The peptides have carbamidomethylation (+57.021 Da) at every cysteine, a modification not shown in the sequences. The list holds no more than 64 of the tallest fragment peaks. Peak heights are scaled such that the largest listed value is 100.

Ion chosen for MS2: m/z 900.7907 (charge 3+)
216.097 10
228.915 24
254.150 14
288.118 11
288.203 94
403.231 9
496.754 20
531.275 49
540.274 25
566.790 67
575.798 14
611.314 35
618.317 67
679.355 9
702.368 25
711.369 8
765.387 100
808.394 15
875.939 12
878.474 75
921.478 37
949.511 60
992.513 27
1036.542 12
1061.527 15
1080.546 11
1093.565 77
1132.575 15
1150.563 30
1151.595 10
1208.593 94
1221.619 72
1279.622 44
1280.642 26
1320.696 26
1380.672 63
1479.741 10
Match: ASGALAHAEIASAAVTADGSALFSQDLR (secure, 99%)
Mods: none; Formula: C115H186N34O41; Calculated monoisotopic mass: 2699.3515 Da; Protein's organism: Caenorhabditis elegans; Residues the ladder does not order: A1-G3, A4-A8, S24-Q25, L27-R28
Interpreted peaks: 288.203: y2, 403.231: y3, 618.317: y5, 765.387: y6, 878.474: y7, 949.511: y8, 1036.542: y9, 1093.565: y10, 1208.593: y11, 1279.622: y12, 1380.672: y13, 1479.741: y14, 216.097: b3, 679.355: b8, 808.394: b9, 921.478: b10, 992.513: b11, 496.754: b11++, 540.274: b12++, 1150.563: b13, 575.798: b13++, 1221.619: b14, 611.314: b14++, 1320.696: b15, 711.369: b16++, 1061.527: b12-H2O, 531.275: b12-H2O++, 1132.575: b13-H2O, 566.790: b13-H2O++, 702.368: b16-H2O++, 288.118: int TAD

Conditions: The sample comes from Caenorhabditis elegans. The study asks how C. elegans encodes a learned salt concentration, and seeks neuronal targets of the kinase PKC-1. Neuron-specific proteins were biotinylated by pan-neuronal TurboID and enriched with streptavidin. Total and phosphopeptide profiles were then compared between pkc-1 loss-of-function mutants and worms expressing gain-of-function pkc-1 pan-neuronally, in triplicate. Proteins were cut into peptides with trypsin. Spectra were recorded on Q Exactive HF using HCD fragmentation.